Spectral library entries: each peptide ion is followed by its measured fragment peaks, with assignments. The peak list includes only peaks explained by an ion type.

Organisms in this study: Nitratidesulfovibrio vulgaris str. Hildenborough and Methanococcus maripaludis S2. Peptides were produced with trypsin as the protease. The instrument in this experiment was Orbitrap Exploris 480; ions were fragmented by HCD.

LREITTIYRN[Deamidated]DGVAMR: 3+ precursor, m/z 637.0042
[
    mz: 104.053, int: 4 [Imm-M]
    mz: 136.076, int: 9 [Imm-Y]
    mz: 143.119, int: 7 [int(VA-CO)]
    mz: 158.093, int: 5 [y1-NH3+]
    mz: 171.113, int: 11 [int(VA)]
    mz: 175.120, int: 20 [y1+]
    mz: 253.166, int: 12 [b2-NH3+]
    mz: 270.190, int: 5 [b2+]
    mz: 289.135, int: 5 [y2-NH3+]
    mz: 382.210, int: 5 [b3-NH3+]
    mz: 533.289, int: 32 [y5+]
    mz: 573.837, int: 10 [b9++]
    mz: 595.357, int: 11 [b5-H2O+]
    mz: 631.005, int: 9 [prec-H2O+++]
    mz: 631.348, int: 100 [b10++]
    mz: 648.315, int: 52 [y6+]
    mz: 688.865, int: 26 [b11++]
    mz: 699.345, int: 7 [y12++]
    mz: 714.416, int: 10 [b6+]
    mz: 745.333, int: 6 [y7-H2O+]
    mz: 755.890, int: 9 [y13++]
    mz: 763.342, int: 15 [y7+]
    mz: 802.429, int: 16 [b14++]
    mz: 811.409, int: 6 [y14-H2O++]
    mz: 820.412, int: 25 [y14++]
    mz: 827.509, int: 9 [b7+]
    mz: 867.953, int: 15 [b15++]
    mz: 889.953, int: 3 [y15-NH3++]
    mz: 890.461, int: 4 [y15-NH3++ M+1]
    mz: 990.556, int: 3 [b8+]
]
P(correct): 0.99

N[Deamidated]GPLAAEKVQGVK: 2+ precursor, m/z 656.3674
[
    mz: 101.071, int: 9 [Imm-Q]
    mz: 115.087, int: 21 [int(AA-CO)]
    mz: 129.102, int: 46 [y1-H2O+]
    mz: 130.086, int: 12 [y1-NH3+]
    mz: 143.082, int: 19 [int(AA)]
    mz: 147.113, int: 29 [y1+]
    mz: 183.150, int: 18 [int(PL-CO)]
    mz: 211.145, int: 9 [int(PL)]
    mz: 270.109, int: 52 [b3+]
    mz: 303.204, int: 12 [y3+]
    mz: 355.199, int: 29 [a4+]
    mz: 383.192, int: 16 [b4+]
    mz: 431.264, int: 12 [y4+]
    mz: 454.229, int: 21 [b5+]
    mz: 465.277, int: 11 [y9++]
    mz: 525.273, int: 10 [b6+]
    mz: 530.332, int: 12 [y5+]
    mz: 570.345, int: 52 [y11++]
    mz: 598.854, int: 54 [y12++]
    mz: 647.366, int: 24 [prec-H2O++]
    mz: 647.866, int: 27 [prec-NH3++]
    mz: 658.427, int: 16 [y6+]
    mz: 787.474, int: 31 [y7+]
    mz: 858.508, int: 100 [y8+]
    mz: 929.545, int: 81 [y9+]
    mz: 1042.634, int: 16 [y10+]
]
P(correct): 0.99

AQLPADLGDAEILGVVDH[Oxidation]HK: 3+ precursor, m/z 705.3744
[
    mz: 102.056, int: 5 [Imm-E]
    mz: 110.072, int: 15 [Imm-H]
    mz: 129.103, int: 11 [y1-H2O+]
    mz: 183.077, int: 23 [b2-NH3+]
    mz: 200.104, int: 100 [b2+]
    mz: 211.146, int: 6 [int(LP)]
    mz: 219.118, int: 6 [y3++]
    mz: 227.176, int: 6 [int(IL)]
    mz: 284.127, int: 18 [int(PAD)]
    mz: 284.174, int: 7 [y2+]
    mz: 313.189, int: 17 [b3+]
    mz: 397.211, int: 12 [int(LPAD)]
    mz: 437.226, int: 6 [y3+]
    mz: 552.254, int: 13 [y4+]
    mz: 569.258, int: 13 [int(PADLGD)]
    mz: 651.324, int: 27 [y5+]
    mz: 750.393, int: 8 [y6+]
    mz: 807.415, int: 49 [y7+]
    mz: 892.464, int: 5 [y17-H2O++]
    mz: 901.464, int: 49 [y17++]
    mz: 920.500, int: 31 [y8+]
    mz: 958.006, int: 11 [y18++]
    mz: 1033.586, int: 11 [y9+]
    mz: 1081.514, int: 5 [b11+]
    mz: 1233.666, int: 11 [y11+]
    mz: 1405.720, int: 12 [y13+]
]
P(correct): 0.85